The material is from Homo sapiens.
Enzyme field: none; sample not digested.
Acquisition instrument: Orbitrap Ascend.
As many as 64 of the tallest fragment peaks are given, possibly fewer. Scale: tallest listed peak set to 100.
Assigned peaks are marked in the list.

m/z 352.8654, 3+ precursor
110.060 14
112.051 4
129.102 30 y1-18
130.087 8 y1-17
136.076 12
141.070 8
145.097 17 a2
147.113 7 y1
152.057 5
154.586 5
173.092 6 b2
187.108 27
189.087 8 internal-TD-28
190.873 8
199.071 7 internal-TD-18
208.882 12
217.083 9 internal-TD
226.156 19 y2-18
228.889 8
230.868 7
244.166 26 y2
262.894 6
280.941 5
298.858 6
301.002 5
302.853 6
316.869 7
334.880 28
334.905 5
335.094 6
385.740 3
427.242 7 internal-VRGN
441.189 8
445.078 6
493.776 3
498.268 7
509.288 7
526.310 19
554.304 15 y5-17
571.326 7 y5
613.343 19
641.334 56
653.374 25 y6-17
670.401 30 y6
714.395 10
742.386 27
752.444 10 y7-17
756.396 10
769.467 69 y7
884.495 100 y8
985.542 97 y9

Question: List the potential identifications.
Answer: ATDVVRGNPK
Confidence: very strong

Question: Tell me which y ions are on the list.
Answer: y1, y2, y5, y6, y7, y8 and y9.